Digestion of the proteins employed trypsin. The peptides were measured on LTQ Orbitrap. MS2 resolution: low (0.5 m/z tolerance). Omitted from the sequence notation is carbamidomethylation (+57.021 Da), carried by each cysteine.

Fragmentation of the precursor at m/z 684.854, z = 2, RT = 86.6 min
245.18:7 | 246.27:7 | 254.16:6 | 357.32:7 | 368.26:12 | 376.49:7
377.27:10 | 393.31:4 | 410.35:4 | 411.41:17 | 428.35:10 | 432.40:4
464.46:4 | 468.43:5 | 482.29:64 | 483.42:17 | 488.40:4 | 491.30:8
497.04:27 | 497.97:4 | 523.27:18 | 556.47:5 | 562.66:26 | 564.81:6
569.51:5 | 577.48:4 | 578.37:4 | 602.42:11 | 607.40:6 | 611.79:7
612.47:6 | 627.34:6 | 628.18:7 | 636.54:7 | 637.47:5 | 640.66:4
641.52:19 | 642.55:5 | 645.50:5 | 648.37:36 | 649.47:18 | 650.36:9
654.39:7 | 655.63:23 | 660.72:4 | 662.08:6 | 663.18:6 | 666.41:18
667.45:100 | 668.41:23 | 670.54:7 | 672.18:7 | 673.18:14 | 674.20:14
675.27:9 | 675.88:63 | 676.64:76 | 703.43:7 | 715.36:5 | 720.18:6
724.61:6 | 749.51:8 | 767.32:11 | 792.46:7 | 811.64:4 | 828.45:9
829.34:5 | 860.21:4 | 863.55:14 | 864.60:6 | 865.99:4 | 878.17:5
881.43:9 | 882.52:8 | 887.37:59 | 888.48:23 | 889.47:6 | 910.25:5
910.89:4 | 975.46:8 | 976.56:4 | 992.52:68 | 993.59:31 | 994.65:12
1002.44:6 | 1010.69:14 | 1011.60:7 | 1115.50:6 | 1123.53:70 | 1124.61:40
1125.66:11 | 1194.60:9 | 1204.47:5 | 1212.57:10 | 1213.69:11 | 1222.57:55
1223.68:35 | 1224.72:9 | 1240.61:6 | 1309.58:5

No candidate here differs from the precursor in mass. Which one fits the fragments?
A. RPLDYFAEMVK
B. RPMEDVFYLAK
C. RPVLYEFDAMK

(A)

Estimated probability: 0.99
Assigned peaks:
ion	m/z
b2	254.16
y3	377.27
b4	482.29
b4 isotope	483.42
b5-18	627.34
p-18(2+)	675.88
b6	792.46
b7	863.55
b7 isotope	864.60
y7	887.37
y7 isotope	888.48
b8-17	975.46
b8-17 isotope	976.56
b8	992.52
b8 isotope	993.59
y8	1002.44
y9	1115.50
b9	1123.53
b9 isotope	1124.61
y10-18 or a10	1194.60
y10	1212.57
b10	1222.57
b10 isotope	1223.68